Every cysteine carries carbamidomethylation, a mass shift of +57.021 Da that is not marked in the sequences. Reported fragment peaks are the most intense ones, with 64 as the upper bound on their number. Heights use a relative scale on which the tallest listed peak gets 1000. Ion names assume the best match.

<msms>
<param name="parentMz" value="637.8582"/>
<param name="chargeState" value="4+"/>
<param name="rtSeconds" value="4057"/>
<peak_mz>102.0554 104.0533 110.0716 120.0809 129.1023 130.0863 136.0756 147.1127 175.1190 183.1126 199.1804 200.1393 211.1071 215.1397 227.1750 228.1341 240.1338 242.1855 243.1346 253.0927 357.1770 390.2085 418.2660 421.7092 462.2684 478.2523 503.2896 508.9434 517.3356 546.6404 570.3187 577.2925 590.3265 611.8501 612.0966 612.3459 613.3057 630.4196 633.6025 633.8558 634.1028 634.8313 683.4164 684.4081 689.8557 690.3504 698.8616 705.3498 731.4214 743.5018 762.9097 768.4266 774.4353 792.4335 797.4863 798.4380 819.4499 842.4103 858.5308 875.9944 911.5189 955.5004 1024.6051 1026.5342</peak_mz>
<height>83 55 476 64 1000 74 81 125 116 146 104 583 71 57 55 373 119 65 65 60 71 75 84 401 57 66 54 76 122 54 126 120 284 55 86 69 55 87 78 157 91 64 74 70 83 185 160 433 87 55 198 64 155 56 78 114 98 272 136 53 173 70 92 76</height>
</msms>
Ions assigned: {"imm. E": 102.0554, "imm. H": 110.0716, "y1": 175.1190, "int(LL-CO)": 199.1804, "a2": 200.1393, "b2-NH3": 211.1071, "int(LT)": 215.1397, "int(LL)": 227.1750, "b2": 228.1341, "int(LK)": 242.1855, "int(LE)": 243.1346, "int(HD)": 253.0927, "b3": 357.1770, "y3": 390.2085, "y7^2": 421.7092, "y8^2": 478.2523, "y4": 503.2896, "y13^3": 508.9434, "y14^3": 546.6404, "y10^2": 570.3187, "y5": 590.3265, "parent-NH3^4": 633.6025, "parent-NH3^4 isotope": 633.8558, "parent-NH3^4 2nd isotope": 634.1028, "y11^2": 634.8313, "y12-H2O^2": 689.8557, "y12-NH3^2": 690.3504, "y12^2": 698.8616, "y6": 705.3498, "y19^3": 731.4214, "y13^2": 762.9097, "y20^3": 774.4353, "b7": 798.4380, "y14^2": 819.4499, "y7": 842.4103, "y15^2": 875.9944, "b8": 911.5189, "y8": 955.5004, "b9": 1024.6051, "y9": 1026.5342}
Putative peptide: NLEKELALLKQELAIHDSLTNR, 0.99
Modified residues: none; Precursor error: +0.6 ppm; Intensity explained: 67%; Protein: Kinesin-like protein KIF9 (KIF9, Q9HAQ2); Protein's organism: Homo sapiens; Order not fixed by the main ion series: N1-L2, K4-A7, T20-N21

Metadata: In terms of species, the sample is from Homo sapiens. Sample details: material: ejaculated spermatozoa. Proteins were digested with trypsin. How were the ions fragmented? By HCD.